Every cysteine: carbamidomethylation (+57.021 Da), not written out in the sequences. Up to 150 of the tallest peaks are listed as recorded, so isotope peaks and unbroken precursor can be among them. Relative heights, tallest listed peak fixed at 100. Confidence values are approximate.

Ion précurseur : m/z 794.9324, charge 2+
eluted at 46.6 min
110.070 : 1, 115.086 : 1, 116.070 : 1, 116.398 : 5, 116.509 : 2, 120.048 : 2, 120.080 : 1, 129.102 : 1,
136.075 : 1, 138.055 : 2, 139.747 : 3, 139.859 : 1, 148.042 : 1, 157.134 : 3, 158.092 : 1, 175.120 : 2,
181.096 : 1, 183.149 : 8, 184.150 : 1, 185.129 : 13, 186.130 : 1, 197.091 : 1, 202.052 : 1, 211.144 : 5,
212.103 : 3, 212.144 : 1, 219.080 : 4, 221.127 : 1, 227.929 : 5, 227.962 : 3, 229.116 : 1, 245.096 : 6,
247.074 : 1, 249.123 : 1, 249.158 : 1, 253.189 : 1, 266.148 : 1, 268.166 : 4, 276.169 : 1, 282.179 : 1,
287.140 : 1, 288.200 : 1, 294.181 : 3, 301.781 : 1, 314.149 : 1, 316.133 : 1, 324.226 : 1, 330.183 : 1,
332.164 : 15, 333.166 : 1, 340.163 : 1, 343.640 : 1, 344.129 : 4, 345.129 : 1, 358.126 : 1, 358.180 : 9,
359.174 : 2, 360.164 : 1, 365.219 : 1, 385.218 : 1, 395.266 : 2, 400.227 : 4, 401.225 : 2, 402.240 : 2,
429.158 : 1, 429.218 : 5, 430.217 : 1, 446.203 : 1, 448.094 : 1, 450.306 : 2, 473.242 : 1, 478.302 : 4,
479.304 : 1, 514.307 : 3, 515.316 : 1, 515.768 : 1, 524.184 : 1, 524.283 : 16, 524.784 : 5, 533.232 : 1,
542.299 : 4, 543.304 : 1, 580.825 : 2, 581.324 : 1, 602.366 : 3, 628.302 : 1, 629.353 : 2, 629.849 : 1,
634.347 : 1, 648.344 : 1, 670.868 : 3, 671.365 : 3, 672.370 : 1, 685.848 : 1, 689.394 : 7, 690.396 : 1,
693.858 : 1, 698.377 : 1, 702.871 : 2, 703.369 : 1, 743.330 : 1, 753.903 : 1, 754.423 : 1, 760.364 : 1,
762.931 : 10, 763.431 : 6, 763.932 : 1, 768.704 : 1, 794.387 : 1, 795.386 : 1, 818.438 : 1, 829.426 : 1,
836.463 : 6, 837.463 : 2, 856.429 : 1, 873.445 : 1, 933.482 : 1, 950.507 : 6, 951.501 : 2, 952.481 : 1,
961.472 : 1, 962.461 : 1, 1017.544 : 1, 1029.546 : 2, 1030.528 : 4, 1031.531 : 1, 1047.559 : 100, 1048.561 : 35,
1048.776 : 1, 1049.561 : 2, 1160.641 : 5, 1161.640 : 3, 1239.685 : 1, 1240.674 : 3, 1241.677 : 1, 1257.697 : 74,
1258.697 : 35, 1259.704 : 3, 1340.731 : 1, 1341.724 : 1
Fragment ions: 175.120 [y1+ +R], 288.200 [y2+ +L], 602.366 [y5+ +SLN], 689.394 [y6+ +S], 836.463 [y7+ +F], 950.507 [y8+ +N], 1047.559 [y9+ +P], 524.283 [y9++], 1160.641 [y10+ +L], 580.825 [y10++], 1257.697 [y11+ +P], 629.353 [y11++], 702.871 [y12++ +M[+15.9949]], 185.129 [b2+ +IA], 332.164 [b3+ +M[+15.9949]], 429.218 [b4+ +P], 542.299 [b5+ +L], 158.092 [y1-NH3+], 385.218 [y3-NH3+], 933.482 [y8-NH3+], 1029.546 [y9-H2O+], 1030.528 [y9-NH3+], 515.768 [y9-NH3++], 1239.685 [y11-H2O+], 1240.674 [y11-NH3+], 1340.731 [y12-CH4SO+], 670.868 [y12-CH4SO++], 693.858 [y12-H2O++], 268.166 [b3-CH4SO+], 314.149 [b3-H2O+], 365.219 [b4-CH4SO+], 478.302 [b5-CH4SO+], 157.134 [a2+], 401.225 [a4+], 514.307 [a5+], 762.931 [p-CH4SO++], 183.149 [internal PL-CO], 211.144 [internal PL], 212.103 [internal PN], 219.080 [internal AM[+15.9949]], 245.096 [internal M[+15.9949]P], 316.133 [internal AM[+15.9949]P], 358.180 [internal M[+15.9949]PL], 359.174 [internal PNF], 446.203 [internal PNFS], 120.080 [imm. F], 186.130 [b2+ 13C], 333.166 [b3+ 13C], 479.304 [b5-CH4SO+ 13C], 524.784 [y9++ 13C], 543.304 [b5+ 13C], 581.324 [y10++ 13C], 629.849 [y11++ 13C], 671.365 [y12-CH4SO++ 13C], 690.396 [y6+ 13C], 703.369 [y12++ 13C], 763.431 [p-CH4SO++ 13C], 763.932 [p-CH4SO++ 13C2], 837.463 [y7+ 13C], 1031.531 [y9-NH3+ 13C], 1048.561 [y9+ 13C], 1049.561 [y9+ 13C2], 1161.640 [y10+ 13C], 1241.677 [y11-NH3+ 13C], 1258.697 [y11+ 13C], 1259.704 [y11+ 13C2], 1341.724 [y12-CH4SO+ 13C]
Hits: {"IAM[+15.9949]PLPNFSSLNLR": "near certain, 99%"}
Modifications: oxidation on M3
Theoretical neutral mass: 1587.8443 Da
Share of listed intensity explained: 85%
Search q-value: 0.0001
Protein match: Vimentin (Vim, E3VX82)
Residues: 411-424
Protein's organism: Heterocephalus glaber
Order not shown by the fragments: I1-A2, S10-N12

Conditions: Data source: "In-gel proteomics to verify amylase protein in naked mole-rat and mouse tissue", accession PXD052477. The study covers Mus musculus and Heterocephalus glaber. Sample details: extract: in-gel tryptic digest. Proteins were subjected to digestion with trypsin. Fragmentation was carried out by HCD, with Orbitrap Exploris 480 as the instrument.